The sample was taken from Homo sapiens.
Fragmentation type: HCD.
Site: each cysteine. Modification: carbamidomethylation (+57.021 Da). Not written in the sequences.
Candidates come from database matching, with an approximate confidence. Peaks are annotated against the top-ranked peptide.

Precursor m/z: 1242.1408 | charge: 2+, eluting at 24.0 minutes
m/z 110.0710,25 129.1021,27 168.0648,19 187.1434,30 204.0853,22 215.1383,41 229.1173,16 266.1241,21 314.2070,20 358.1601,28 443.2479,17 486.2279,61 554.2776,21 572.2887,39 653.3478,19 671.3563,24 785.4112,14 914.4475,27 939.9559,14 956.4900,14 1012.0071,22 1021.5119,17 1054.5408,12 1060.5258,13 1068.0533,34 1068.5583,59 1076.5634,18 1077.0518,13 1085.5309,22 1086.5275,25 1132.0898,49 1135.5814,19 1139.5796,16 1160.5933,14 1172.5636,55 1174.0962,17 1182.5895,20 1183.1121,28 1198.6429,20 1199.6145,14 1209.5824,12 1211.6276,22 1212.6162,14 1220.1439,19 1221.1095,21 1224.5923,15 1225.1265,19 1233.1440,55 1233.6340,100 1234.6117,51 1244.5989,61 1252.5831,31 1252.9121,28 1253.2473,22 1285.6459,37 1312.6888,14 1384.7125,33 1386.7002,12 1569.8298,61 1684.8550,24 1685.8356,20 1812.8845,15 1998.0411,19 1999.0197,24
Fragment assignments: Imm-H = 110.0710, a2 = 187.1434, b2 = 215.1383, internal VE = 229.1173, internal HQ = 266.1241, b3 = 314.2070, internal VEE = 358.1601, b4 = 443.2479, y4 = 486.2279, b5-H2O = 554.2776, b5 = 572.2887, b6-H2O = 653.3478, b6 = 671.3563, y14 2+ = 785.4112, b8 = 914.4475, y17 2+ = 956.4900, y18-H2O 2+ = 1012.0071, b19 2+ = 1068.0533, b19 2+ 13C = 1068.5583, y9 = 1085.5309, y9 13C = 1086.5275, b20 2+ = 1132.0898, y10 = 1172.5636, b21-NH3 2+ = 1174.0962, b21 2+ = 1182.5895, y21-NH3 2+ = 1183.1121, b11 = 1198.6429, parent-H2O 2+ = 1233.1440, parent-NH3 2+ = 1233.6340, y11 = 1285.6459, y12 = 1384.7125, y14 = 1569.8298, y15 = 1684.8550, b18 = 1998.0411
Sequence: TIVEEVQDGKVISSREQVHQTT (near certain, 99%)
Modifications: none
Formula: C104H175N31O39
Error: +0.3 ppm
Share of listed intensity explained: 64%
Protein's organism: Homo sapiens